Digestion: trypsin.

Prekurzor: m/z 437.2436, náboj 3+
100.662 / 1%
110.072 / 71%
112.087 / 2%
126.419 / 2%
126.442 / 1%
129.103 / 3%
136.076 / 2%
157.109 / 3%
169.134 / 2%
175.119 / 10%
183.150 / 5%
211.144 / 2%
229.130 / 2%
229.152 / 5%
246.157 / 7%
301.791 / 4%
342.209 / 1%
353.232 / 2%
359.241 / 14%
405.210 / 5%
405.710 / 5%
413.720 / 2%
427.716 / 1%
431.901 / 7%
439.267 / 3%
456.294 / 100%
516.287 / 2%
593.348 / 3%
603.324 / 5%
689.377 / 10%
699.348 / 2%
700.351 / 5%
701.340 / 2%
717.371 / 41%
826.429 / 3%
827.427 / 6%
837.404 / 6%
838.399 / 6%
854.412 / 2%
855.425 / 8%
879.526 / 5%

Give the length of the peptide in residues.
The peptide is 11 residues long.

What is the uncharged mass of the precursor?
The calculation (m/z − 1.00728) × 3 returns 1308.709 Da.

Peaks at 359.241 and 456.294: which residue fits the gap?
A residue mass of 97.053, that of proline (P), matches the observed gap of 97.053.

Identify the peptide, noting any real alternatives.
1. RPVYSNHPLAR: very strong

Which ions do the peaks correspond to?
H immonium 110.072
R-NH3 immonium 112.087
Y immonium 136.076
y1-H2O 157.109
y1 175.119
internal PL-CO 183.150
internal PL 211.144
y2-NH3 229.130
y2 246.157
y3-NH3 342.209
b3 353.232
y3 359.241
b7(2+) 427.716
y4-NH3 439.267
y4 456.294
b4 516.287
y5 593.348
b5 603.324
a6 689.377
b6-H2O 699.348
b6-NH3 700.351
b6 717.371
b7-NH3 837.404